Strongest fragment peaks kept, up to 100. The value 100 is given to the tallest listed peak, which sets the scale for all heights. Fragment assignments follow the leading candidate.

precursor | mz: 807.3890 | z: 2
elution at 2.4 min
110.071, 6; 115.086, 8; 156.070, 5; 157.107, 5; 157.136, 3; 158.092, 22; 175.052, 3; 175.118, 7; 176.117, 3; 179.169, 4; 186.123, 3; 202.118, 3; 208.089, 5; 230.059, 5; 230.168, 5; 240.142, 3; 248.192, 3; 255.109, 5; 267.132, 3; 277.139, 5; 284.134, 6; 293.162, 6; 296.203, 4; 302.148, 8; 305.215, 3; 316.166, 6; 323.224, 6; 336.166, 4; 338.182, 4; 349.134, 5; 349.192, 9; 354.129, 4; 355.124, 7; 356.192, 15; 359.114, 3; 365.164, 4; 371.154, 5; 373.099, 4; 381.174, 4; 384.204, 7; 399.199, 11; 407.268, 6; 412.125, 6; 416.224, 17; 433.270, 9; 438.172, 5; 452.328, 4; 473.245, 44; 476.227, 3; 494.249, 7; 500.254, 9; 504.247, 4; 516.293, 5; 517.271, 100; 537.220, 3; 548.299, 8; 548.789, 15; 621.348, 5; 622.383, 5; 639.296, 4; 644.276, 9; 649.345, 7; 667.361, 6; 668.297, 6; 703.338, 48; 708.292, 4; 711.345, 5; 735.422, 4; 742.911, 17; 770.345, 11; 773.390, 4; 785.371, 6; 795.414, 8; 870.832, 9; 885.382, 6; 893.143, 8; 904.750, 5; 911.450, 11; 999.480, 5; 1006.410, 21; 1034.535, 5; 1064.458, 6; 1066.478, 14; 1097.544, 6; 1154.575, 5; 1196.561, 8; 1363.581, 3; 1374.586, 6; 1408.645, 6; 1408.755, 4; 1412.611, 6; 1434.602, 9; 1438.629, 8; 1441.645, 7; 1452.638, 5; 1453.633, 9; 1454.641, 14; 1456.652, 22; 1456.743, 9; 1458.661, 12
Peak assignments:
175.118: y1
416.224: y4
517.271: y5
703.338: y7
1066.478: y10
433.270: b1
548.299: b2
649.345: b3
911.450: b5
157.107: y1-H2O
158.092: y1-NH3
302.148: y3-NH3
399.199: y4-NH3
621.348: a3
371.154: int DTPG
305.215: intact tag
Sequence: (tmtpro)-QDTFDADTPGSR (confidence 99%)
Formula: C61[13C]7H105N17[15N]2O26; Precursor error: -1.2 ppm; Intensity explained: 33%; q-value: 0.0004; Protein: Voltage-dependent L-type calcium channel subunit beta-1 (CACNB1, Q02641); Location: 497-508; Organism: Homo sapiens; Precursor neutral mass: 1612.763 Da; Order not shown by the fragments: F4-D5, A6-D7, P9-S11

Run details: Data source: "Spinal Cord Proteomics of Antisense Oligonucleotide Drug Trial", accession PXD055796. Taxon: Homo sapiens. Experimental condition: run type: fraction series; material: spinal cord tissue; extract: high-pH reversed-phase peptide fraction; fraction: 28. For digestion, trypsin was used. These are HCD spectra acquired on Orbitrap Astral.